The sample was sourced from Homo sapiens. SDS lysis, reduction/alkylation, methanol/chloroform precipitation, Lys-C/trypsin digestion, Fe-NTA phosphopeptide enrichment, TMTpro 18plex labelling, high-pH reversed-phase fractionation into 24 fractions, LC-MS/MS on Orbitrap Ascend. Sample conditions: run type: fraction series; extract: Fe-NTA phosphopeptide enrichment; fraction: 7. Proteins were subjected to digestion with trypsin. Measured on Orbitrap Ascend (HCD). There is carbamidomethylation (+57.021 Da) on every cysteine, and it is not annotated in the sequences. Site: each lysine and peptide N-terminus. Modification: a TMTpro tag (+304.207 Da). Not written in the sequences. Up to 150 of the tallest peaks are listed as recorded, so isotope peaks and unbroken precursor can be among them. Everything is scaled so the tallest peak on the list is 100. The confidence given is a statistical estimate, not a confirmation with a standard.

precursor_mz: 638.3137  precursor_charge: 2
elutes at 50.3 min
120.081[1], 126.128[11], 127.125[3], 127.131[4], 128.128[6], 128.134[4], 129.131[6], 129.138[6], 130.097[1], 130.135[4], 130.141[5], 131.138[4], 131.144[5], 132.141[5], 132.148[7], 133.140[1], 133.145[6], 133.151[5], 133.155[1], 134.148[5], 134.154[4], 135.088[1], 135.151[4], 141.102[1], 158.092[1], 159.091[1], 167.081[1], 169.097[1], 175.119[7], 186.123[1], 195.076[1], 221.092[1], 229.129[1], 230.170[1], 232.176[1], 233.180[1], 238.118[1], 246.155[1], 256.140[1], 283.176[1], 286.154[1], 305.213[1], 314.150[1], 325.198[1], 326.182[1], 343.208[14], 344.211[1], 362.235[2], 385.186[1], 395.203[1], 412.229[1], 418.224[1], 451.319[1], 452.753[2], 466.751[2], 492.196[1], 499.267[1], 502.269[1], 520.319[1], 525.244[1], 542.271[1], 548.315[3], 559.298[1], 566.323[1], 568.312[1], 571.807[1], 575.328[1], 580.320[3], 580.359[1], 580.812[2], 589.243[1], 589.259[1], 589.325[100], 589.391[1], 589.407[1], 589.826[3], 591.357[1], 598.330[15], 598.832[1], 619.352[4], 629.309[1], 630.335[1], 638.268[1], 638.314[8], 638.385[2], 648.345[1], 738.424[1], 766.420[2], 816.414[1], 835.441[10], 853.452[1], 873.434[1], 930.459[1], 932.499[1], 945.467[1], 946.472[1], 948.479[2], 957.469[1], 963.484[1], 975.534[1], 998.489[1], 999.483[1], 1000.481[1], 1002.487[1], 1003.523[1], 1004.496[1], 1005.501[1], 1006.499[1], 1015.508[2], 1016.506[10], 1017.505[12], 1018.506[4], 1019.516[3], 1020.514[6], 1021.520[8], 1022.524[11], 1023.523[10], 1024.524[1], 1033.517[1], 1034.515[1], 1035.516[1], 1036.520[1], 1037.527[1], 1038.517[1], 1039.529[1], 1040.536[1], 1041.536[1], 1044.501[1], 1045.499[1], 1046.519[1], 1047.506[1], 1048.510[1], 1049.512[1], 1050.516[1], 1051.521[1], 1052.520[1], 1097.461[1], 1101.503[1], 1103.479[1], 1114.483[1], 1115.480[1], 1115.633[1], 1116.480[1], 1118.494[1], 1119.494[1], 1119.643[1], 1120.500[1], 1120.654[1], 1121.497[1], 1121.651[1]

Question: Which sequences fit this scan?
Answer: GWAFS(ph)PAR - 99%

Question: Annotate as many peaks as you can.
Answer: 120.081: imm F; 126.128: reporter ion; 127.125: reporter ion; 127.131: reporter ion; 128.128: reporter ion; 128.134: reporter ion; 129.131: reporter ion; 129.138: reporter ion; 130.135: reporter ion; 130.141: reporter ion; 131.138: reporter ion; 131.144: reporter ion; 132.141: reporter ion; 132.148: reporter ion; 133.140: reporter ion; 133.145: reporter ion; 133.151: reporter ion; 133.155: reporter ion; 134.148: reporter ion; 134.154: reporter ion; 135.151: reporter ion; 141.102: internal-PA-CO; 158.092: y1-NH3; 159.091: imm W; 169.097: internal-PA; 175.119: y1; 229.129: y2-NH3; 246.155: y2; 305.213: intact tag; 325.198: y3-H2O; 326.182: y3-NH3; 343.208: y3; 344.211: y3 M+1; 362.235: b1; 412.229: y4-H3PO4; 492.196: y4-H2O; 520.319: a2; 548.315: b2; 559.298: y5-H3PO4; 589.325: p-H3PO4^2; 589.826: p-H3PO4^2 M+1; 591.357: a3; 619.352: b3; 629.309: p-H2O^2; 630.335: y6-H3PO4; 638.314: p^2; 738.424: a4; 766.420: b4; 816.414: y7-H3PO4; 835.441: b5-H3PO4; 932.499: b6-H3PO4; 1003.523: b7-H3PO4; 1101.503: b7

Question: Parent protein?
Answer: Immunoglobulin-like domain-containing receptor 2 (ILDR2, Q71H61), residues 494 to 501.

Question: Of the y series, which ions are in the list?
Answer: y1, y2 and y3.